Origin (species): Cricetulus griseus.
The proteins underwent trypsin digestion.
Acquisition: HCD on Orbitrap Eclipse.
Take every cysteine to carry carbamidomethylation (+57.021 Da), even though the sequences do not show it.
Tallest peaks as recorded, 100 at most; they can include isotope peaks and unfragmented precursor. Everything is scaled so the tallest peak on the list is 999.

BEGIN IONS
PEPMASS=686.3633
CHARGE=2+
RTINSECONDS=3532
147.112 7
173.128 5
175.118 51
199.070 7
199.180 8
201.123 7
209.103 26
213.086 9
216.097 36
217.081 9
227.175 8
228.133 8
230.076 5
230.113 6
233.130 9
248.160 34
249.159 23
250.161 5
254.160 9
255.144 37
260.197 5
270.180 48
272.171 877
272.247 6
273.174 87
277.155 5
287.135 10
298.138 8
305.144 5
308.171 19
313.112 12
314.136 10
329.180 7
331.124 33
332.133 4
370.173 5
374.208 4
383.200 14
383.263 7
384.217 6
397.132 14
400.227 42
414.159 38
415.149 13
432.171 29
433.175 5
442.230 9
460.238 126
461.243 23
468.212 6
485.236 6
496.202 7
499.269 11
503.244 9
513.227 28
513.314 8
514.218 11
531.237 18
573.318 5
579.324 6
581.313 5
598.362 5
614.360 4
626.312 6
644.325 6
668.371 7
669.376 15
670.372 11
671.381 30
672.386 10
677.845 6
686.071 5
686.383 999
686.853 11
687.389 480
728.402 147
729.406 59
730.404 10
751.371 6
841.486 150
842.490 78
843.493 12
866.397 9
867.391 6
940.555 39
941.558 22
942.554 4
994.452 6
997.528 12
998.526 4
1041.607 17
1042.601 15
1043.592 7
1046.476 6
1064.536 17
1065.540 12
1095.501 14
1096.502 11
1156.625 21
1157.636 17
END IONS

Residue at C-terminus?
R, that is, arginine.

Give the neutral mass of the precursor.
That works out to 1370.712 Da: (m/z − 1.00728) × 2.

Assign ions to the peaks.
[(175.118, "y1 +R"), (400.227, "y3 +PQ"), (513.314, "y4 +L"), (614.360, "y5 +T"), (671.381, "y6 +G"), (728.402, "y7 +G"), (841.486, "y8 +I"), (940.555, "y9 +V"), (1041.607, "y10 +T"), (1156.625, "y11 +D"), (216.097, "b2 +TN"), (331.124, "b3 +D"), (432.171, "b4 +T"), (531.237, "b5 +V"), (644.325, "b6 +I"), (383.200, "y3-NH3"), (199.070, "b2-NH3"), (313.112, "b3-H2O"), (414.159, "b4-H2O"), (415.149, "b4-NH3"), (513.227, "b5-H2O"), (514.218, "b5-NH3"), (626.312, "b6-H2O"), (503.244, "a5"), (677.845, "p-NH3++"), (228.133, "int(IGG)"), (270.180, "int(VIG)"), (329.180, "int(IGGT)"), (433.175, "b4 isotope"), (672.386, "y6 isotope"), (729.406, "y7 isotope"), (730.404, "y7 2nd isotope"), (842.490, "y8 isotope"), (843.493, "y8 2nd isotope"), (941.558, "y9 isotope"), (942.554, "y9 2nd isotope"), (1042.601, "y10 isotope"), (1157.636, "y11 isotope")]

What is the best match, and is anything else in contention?
TNDTVIGGTLPQR [85%]; or TNDTVIGGTLQPR [15%]
The order of two neighbouring residues is in doubt.

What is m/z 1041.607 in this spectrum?
For m/z 1041.607, the assignment is y10: the last 10 residues (TVIGGTLPQR), charge 1+.

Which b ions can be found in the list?
b2, b3, b4, b5 and b6.

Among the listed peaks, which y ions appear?
y1, y3, y4, y5, y6, y7, y8, y9, y10 and y11.